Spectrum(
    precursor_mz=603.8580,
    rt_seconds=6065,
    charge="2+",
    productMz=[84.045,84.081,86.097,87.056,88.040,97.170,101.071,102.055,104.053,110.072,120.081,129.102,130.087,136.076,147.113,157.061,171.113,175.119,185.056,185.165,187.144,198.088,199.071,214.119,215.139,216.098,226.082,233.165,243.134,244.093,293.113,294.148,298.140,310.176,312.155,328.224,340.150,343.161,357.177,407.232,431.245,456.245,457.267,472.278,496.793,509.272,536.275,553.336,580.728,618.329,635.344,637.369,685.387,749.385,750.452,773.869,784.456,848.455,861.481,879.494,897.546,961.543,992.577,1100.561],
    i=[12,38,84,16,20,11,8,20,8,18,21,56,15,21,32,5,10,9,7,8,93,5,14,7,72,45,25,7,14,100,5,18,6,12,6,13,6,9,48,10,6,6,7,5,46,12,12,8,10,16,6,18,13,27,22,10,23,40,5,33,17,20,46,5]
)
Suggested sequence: TLLELKAQYK
Confidence: 99%
Chemical formula: C56H95N13O16
Calculated mass: 1205.7020 Da
Explained intensity: 53%
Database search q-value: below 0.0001
Neutral mass: 1205.701 Da
Annotation: imm. E-H2O (84.05) | imm. K-NH3 (84.08) | imm. L/I (86.10) | imm. Q (101.07) | imm. E (102.06) | y1-H2O (129.10) | y1-NH3 (130.09) | imm. Y (136.08) | y1 (147.11) | a2 (187.14) | b2 (215.14) | int(LE) (243.13) | y2 (310.18) | b3 (328.22) | y7-H2O^2 (431.25) | b4 (457.27) | y8^2 (496.79) | y4 (509.27) | y9^2 (553.34) | y5 (637.37) | y6 (750.45) | y7-H2O (861.48) | y7 (879.49) | b8 (897.55) | y8 (992.58)

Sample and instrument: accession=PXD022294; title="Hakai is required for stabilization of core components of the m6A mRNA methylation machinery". Material from Drosophila melanogaster was analysed. Conditions of this sample: strain: S2R+; material: cells; genotype: control knockdown (lacZ dsRNA). Peptides were produced with trypsin as the protease. Fragmentation was carried out by HCD, with Q Exactive Plus as the instrument.